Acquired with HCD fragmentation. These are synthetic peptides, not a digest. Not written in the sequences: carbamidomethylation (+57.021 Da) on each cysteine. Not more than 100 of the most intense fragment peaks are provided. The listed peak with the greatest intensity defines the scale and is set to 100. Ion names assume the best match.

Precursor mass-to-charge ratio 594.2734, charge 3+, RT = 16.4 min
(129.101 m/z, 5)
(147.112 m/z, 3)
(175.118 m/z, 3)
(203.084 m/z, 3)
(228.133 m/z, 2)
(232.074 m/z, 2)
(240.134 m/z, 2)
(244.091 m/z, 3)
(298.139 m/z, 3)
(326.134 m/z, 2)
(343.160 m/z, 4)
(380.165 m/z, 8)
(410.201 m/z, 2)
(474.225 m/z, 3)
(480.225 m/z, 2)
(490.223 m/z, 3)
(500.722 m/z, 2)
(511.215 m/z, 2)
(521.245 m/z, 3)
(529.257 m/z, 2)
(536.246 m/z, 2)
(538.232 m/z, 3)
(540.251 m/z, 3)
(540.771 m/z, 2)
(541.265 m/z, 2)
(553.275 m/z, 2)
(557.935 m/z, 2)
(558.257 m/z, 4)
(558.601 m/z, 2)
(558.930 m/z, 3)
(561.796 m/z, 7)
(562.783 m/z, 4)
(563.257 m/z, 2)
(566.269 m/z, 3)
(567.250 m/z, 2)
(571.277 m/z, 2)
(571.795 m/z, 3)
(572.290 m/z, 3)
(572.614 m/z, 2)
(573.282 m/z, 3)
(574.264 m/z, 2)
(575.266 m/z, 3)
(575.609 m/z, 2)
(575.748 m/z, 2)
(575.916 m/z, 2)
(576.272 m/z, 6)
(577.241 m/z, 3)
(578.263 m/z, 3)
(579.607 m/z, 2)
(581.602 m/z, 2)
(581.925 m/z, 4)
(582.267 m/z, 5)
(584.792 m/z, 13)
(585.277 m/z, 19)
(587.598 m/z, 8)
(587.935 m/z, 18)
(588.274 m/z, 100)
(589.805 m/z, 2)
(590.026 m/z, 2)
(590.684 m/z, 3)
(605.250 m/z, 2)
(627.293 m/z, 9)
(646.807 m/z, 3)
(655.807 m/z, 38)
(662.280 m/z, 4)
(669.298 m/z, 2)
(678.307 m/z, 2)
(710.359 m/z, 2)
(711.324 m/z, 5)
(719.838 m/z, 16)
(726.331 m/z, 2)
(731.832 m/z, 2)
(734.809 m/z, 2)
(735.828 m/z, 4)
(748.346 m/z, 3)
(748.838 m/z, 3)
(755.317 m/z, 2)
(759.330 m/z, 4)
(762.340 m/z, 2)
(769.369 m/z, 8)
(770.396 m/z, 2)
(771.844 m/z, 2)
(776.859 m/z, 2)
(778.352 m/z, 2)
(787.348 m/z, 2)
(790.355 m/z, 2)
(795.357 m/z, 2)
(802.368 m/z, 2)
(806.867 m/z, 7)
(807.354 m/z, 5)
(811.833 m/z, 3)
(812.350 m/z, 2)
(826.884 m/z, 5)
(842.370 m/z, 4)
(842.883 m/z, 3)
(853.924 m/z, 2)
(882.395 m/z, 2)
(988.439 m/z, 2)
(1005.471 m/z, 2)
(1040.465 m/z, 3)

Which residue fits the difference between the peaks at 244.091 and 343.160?
The observed gap, 99.069, agrees with the residue mass of valine (V), 99.068.

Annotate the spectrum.
175.118	y1
490.223	y4
605.250	y5
662.280	y6
759.330	y7
380.165	y7++
500.722	y10++
627.293	y12++
655.807	y13++
719.838	y14++
480.225	y14+++
769.369	y15++
826.884	y16++
244.091	b2
343.160	b3
646.807	y13-H2O++
711.324	y14-NH3++
326.134	b3-NH3
511.215	b5-NH3
1005.471	b10-NH3
588.274	precursor-H2O+++
228.133	int VQ

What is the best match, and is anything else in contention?
QDVQGPRPGSPGDAEDR
Certainty: 90%
Runners-up: none